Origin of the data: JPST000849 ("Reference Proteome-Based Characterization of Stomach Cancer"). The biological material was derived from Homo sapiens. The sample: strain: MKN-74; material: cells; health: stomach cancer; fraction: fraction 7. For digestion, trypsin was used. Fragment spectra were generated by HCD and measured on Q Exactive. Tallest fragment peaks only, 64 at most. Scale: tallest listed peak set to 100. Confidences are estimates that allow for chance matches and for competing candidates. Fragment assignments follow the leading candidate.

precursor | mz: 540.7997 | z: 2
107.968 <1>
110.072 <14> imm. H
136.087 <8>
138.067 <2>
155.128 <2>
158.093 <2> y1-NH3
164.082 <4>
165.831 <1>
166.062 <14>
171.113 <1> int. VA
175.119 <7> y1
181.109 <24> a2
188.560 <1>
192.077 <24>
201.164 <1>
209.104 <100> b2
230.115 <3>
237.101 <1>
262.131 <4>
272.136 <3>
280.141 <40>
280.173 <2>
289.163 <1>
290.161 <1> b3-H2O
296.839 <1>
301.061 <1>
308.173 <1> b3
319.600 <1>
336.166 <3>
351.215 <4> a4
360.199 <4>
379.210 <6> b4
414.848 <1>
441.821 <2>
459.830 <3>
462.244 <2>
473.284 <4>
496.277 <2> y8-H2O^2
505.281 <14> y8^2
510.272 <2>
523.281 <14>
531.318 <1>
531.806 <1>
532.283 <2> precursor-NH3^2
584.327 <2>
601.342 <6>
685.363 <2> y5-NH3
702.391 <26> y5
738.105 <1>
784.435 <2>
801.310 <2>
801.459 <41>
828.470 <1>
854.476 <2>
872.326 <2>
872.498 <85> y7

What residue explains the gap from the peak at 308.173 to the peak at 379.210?
Observed difference: 71.037. Matching residue: alanine (A). Residue mass: 71.037.

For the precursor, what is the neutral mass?
It is 1079.585 Da, since (m/z − 1.00728) × 2 gives that value.

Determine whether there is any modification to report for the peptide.
No reportable modification.

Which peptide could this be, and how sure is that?
AHVAELERR
Estimated confidence: highly likely
Also possible: none close